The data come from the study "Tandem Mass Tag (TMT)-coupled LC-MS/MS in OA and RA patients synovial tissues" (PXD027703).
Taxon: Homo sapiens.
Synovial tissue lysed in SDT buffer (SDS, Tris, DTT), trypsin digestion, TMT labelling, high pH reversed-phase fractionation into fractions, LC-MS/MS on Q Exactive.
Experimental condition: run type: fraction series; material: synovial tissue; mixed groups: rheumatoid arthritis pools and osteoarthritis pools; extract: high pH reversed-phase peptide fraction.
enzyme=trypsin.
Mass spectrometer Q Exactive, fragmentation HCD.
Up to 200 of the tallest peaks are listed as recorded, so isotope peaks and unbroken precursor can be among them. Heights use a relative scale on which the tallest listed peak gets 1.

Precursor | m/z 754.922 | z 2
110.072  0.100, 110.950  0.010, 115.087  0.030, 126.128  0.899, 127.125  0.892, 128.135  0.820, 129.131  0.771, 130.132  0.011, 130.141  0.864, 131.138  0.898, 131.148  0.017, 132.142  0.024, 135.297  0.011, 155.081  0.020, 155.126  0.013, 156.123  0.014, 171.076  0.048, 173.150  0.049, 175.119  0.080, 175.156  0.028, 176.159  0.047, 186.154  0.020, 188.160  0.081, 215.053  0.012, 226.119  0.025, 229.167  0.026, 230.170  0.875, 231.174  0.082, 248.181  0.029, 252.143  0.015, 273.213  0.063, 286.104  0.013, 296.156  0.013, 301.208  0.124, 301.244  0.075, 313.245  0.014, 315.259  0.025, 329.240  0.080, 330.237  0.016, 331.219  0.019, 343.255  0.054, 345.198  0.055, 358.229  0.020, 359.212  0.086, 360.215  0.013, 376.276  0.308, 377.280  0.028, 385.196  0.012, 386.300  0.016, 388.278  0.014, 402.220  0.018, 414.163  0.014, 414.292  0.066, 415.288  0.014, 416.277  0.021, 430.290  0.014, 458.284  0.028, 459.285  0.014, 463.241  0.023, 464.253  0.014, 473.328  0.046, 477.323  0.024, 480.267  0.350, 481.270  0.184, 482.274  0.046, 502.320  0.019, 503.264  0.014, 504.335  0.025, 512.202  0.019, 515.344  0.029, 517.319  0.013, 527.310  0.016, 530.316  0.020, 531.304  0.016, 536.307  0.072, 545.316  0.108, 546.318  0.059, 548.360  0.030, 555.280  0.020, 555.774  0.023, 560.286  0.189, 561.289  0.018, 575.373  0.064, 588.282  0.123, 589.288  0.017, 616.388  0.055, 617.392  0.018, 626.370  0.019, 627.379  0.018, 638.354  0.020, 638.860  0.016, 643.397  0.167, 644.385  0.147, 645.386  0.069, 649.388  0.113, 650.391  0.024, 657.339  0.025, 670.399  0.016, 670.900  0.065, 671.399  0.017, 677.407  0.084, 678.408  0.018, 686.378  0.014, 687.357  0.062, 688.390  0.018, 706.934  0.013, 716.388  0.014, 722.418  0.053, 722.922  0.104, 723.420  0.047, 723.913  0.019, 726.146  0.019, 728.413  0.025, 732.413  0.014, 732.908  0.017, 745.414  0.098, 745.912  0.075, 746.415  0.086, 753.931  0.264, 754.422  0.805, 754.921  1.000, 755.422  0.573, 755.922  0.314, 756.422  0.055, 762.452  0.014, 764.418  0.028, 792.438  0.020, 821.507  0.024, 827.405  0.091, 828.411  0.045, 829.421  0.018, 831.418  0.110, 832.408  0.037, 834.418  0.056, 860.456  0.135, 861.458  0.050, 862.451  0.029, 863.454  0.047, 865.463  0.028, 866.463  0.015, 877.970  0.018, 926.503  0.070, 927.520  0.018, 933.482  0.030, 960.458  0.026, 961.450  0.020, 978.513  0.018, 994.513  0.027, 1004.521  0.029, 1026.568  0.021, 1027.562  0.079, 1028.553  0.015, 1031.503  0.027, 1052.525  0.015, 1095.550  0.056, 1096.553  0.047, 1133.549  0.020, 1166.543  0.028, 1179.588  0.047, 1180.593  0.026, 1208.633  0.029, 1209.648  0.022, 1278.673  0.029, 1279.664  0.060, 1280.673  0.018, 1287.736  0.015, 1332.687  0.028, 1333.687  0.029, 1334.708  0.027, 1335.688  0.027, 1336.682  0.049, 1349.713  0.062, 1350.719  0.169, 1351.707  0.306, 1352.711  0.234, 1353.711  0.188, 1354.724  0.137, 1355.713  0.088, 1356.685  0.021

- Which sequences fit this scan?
  [TMT6plex]-ALTETDIC[Carbamidomethyl]K[TMT6plex]
Probability: 0.99

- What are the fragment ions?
  126.128 tag reporter, 127.125 tag reporter, 128.135 tag reporter, 129.131 tag reporter, 130.132 tag reporter, 130.141 tag reporter, 131.138 tag reporter, 131.148 tag reporter, 132.142 tag reporter isotope, 230.170 intact tag, 231.174 intact tag isotope, 273.213 a1, 301.208 b1, 376.276 y1, 377.280 y1 isotope, 386.300 a2, 414.292 b2, 515.344 b3, 536.307 y2, 616.388 a4, 617.392 a4 isotope, 626.370 b4-H2O, 644.385 b4, 645.386 b4 isotope, 649.388 y3, 650.391 y3 isotope, 754.921 prec++, 755.422 prec++ isotope, 755.922 prec++ 2nd isotope, 756.422 prec++ 3rd isotope, 764.418 y4, 860.456 b6, 861.458 b6 isotope, 865.463 y5, 866.463 y5 isotope, 994.513 y6, 1095.550 y7, 1096.553 y7 isotope, 1133.549 b8, 1208.633 y8

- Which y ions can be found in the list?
  y1, y2, y3, y4, y5, y6, y7 and y8.

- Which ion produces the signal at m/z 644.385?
  That's b4 at m/z 644.385, in other words the first 4 residues (ALTE), charge 1+.

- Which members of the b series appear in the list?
  b1, b2, b3, b4, b6 and b8.